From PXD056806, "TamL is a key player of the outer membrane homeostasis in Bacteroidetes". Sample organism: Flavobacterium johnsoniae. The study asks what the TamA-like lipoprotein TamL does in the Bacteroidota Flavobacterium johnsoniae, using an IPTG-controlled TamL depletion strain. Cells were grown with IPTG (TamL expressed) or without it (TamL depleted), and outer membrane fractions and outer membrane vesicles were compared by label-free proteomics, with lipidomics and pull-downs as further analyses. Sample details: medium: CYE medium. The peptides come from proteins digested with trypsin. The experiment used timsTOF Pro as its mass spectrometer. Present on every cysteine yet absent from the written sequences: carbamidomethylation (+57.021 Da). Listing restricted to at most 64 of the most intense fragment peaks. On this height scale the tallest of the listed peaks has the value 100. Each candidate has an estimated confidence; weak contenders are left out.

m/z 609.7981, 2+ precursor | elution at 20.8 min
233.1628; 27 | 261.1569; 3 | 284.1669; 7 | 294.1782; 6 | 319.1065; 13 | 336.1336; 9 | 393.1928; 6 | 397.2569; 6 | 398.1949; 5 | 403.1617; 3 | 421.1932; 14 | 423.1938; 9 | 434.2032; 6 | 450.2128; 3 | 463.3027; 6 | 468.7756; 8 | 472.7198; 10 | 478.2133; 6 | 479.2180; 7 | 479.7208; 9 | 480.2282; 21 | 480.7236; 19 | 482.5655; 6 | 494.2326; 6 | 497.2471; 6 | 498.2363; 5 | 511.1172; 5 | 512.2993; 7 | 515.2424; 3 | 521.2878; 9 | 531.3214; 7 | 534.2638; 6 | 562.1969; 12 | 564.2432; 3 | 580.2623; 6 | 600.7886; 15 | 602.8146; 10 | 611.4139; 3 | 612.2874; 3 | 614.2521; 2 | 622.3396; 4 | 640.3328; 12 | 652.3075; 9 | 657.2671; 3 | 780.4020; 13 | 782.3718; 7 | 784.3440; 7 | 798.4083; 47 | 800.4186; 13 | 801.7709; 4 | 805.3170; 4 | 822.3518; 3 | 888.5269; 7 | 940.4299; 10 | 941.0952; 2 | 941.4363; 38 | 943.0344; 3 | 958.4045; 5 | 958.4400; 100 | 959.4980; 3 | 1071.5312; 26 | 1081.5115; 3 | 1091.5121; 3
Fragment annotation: [(284.1669, "y2+ +HK"), (397.2569, "y3+ +I"), (640.3328, "y5+ +QD"), (798.4083, "y7+ +GT"), (958.4400, "y8+ +C"), (479.7208, "y8++"), (1071.5312, "y9+ +I"), (261.1569, "b2+ +FI"), (421.1932, "b3+ +C"), (478.2133, "b4+ +G"), (822.3518, "b7+ +TQD"), (622.3396, "y5-H2O+"), (780.4020, "y7-H2O+"), (940.4299, "y8-H2O+"), (805.3170, "b7-NH3+"), (233.1628, "a2+"), (393.1928, "a3+"), (450.2128, "a4+"), (600.7886, "p-H2O++"), (319.1065, "int. CGT"), (494.2326, "int. QDIH")]
Top hit: FICGTQDIHK - very high
Error: -3.8 ppm
Share of listed intensity explained: 52%
Bonds covered: 7 of 9
Source protein: 2-amino-3-ketobutyrate coenzyme A ligase (kbl, A0A1J7CCG9)
Neutral mass: 1217.582 Da